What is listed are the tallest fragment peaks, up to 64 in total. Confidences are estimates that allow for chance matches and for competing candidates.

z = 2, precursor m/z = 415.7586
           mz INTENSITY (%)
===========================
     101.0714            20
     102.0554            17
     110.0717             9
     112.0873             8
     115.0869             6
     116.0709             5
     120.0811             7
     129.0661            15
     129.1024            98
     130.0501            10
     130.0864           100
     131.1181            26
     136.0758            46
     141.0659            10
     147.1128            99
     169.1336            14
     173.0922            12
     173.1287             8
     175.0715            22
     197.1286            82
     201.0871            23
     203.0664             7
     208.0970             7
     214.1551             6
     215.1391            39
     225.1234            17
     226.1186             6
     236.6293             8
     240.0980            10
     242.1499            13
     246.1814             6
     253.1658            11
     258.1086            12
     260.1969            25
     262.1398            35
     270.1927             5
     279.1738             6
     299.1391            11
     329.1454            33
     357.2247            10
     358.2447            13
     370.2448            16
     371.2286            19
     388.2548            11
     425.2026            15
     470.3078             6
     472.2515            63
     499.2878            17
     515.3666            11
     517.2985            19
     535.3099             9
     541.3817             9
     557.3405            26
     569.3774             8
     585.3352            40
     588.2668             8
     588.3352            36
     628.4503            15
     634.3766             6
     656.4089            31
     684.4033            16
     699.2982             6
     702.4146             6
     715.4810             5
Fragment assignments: y1 +K at 147.1128, y2 +V at 246.1814, y4 +RL at 515.3666, y5 +I at 628.4503, y6 +S at 715.4810, y6++ at 358.2447, b2 +DS at 203.0664, b4 +IR at 472.2515, b4++ at 236.6293, b5 +L at 585.3352, b6 +V at 684.4033, y1-H2O at 129.1024, y1-NH3 at 130.0864, a2 at 175.0715, a5 at 557.3405, a6 at 656.4089, internal SIR at 357.2247, internal SIRL at 470.3078, imm R-NH3 at 112.0873
Rank 1: DSIRLVK
P(correct): 0.99
Not ruled out: none in contention
PTMs: none
Elemental formula: C36H67N11O11
Error: +0.6 ppm
Intensity explained: 44%
Bonds covered: 6 of 6
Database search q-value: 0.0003
Protein: Protein transport protein Sec61 subunit gamma (Sec61g, P60060)
Protein positions: 17-23
Protein's organism: Mus musculus
Neutral mass: 829.503 Da

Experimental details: In terms of species, the sample is from Mus musculus. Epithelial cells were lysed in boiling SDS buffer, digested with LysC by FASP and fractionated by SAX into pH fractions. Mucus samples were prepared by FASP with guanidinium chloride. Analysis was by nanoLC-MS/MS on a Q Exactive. Experimental condition: fraction: SAX fraction pH 11. Precursors were fragmented using HCD.